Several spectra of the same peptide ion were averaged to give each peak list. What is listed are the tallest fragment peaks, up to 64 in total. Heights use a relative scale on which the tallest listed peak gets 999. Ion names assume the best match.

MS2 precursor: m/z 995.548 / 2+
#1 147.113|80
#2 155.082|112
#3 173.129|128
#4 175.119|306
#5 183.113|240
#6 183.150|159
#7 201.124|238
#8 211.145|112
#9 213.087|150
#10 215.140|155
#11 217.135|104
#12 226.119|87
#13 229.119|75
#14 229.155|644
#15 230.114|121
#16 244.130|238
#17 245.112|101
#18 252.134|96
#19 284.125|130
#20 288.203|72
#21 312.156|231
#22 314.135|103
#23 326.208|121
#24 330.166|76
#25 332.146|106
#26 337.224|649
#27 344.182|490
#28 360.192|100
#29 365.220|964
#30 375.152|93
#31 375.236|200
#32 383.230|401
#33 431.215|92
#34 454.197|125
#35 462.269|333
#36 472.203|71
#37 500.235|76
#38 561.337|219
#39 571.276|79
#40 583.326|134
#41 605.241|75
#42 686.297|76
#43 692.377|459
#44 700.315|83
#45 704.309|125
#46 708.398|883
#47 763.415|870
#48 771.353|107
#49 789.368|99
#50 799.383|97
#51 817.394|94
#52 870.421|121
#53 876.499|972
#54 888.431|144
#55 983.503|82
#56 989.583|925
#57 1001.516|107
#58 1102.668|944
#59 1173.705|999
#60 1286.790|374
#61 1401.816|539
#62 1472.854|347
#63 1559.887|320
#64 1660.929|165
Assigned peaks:
175.12 y1 +R
288.20 y2 +L
375.24 y3 +S
462.27 y4 +S
561.34 y5 +V
692.38 y6 +M
763.42 y7 +A
876.50 y8 +L
989.58 y9 +L
1102.67 y10 +L
1173.71 y11 +A
1286.79 y12 +L
1401.82 y13 +D
1472.85 y14 +A
1559.89 y15 +S
1660.93 y16 +T
201.12 b2 +VT
330.17 b3 +E
431.22 b4 +T
704.31 b7 +SAD
817.39 b8 +L
888.43 b9 +A
1001.52 b10 +L
183.11 b2-H2O
312.16 b3-H2O
500.24 b5-H2O
571.28 b6-H2O
686.30 b7-H2O
799.38 b8-H2O
870.42 b9-H2O
983.50 b10-H2O
173.13 a2
229.12 internal-DL
314.14 internal-TET-H2O
332.15 internal-TET
375.15 internal-TSAD
Candidate: VTETSADLALLLAMVSSLR
Assignment confidence: confident
Modifications: none | Chemical formula: C86H152N22O29S | Theoretical neutral mass: 1989.0816 Da | Share of listed intensity explained: 61% | Source protein: DNA repair protein RadA (radA, P24554) | Position in protein: 368-386 | Taxon: Escherichia coli | Residues the ladder does not order: V1-T2

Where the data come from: The sample was prepared from Escherichia coli. The fragmentation method was HCD.